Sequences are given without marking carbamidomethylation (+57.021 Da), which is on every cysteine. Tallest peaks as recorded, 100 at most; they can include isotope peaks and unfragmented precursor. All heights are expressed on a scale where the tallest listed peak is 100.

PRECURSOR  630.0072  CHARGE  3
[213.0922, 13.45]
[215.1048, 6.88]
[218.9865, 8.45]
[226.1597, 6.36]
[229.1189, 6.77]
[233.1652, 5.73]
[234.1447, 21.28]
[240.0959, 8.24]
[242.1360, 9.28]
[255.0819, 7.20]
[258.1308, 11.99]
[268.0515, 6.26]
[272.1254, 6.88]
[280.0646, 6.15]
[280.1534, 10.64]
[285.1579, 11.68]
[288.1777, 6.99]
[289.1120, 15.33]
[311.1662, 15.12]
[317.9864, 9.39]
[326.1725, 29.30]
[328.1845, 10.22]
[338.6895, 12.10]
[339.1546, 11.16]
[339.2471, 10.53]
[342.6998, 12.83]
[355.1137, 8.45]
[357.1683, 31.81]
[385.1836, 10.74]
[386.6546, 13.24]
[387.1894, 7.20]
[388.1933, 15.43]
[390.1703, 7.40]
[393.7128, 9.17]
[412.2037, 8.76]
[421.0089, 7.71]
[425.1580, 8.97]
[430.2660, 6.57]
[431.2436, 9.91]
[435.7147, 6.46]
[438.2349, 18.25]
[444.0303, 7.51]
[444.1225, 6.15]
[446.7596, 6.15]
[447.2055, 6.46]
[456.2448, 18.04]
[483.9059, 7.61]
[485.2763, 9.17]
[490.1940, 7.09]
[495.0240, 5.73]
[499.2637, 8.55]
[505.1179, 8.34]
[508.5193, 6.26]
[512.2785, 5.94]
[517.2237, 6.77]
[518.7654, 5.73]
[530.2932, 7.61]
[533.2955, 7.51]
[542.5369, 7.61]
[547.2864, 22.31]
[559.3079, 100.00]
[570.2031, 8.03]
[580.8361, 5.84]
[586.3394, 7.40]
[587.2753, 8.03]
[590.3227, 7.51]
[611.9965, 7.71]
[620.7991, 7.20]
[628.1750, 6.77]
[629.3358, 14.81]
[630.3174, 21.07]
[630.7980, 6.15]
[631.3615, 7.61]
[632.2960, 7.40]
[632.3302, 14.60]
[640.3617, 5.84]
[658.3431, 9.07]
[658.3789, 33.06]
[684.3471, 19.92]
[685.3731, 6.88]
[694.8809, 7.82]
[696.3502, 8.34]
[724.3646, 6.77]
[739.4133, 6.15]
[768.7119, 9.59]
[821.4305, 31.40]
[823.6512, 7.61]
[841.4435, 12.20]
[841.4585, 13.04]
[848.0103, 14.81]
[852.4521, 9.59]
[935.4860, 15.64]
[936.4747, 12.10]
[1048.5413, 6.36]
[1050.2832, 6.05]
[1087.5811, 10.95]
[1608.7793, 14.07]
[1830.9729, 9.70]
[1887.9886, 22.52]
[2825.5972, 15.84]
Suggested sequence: EGAVVIDVGINYVPDISK
Reliability: 90%
Competing matches: nothing close
Bond coverage: 7 of 17
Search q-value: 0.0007
Source protein: C-1-tetrahydrofolate synthase, mitochondrial (MIS1, P09440)
Residues: 258-275
Species: Saccharomyces cerevisiae
Observed mass: 1887.000 Da
Assigned peaks: 234.1447 = y2; 240.0959 = b3-H2O; 272.1254 = DVG internal; 280.1534 = y5++; 285.1579 = GIN internal; 326.1725 = PDI internal; 328.1845 = VID internal; 438.2349 = b5-H2O; 456.2448 = b5; 559.3079 = y5; 640.3617 = y6-H2O; 658.3789 = y6; 684.3471 = b7; 821.4305 = y7; 935.4860 = y8; 1087.5811 = y10-H2O

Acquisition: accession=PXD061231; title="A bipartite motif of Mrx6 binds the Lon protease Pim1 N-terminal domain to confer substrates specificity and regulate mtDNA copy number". Species: Saccharomyces cerevisiae. Recorded for this sample: material: mitochondria. Proteins were subjected to digestion with trypsin. Mass spectrometer used: impact II. Fragment peaks have been charge-reduced to 1+ wherever their charge could be determined.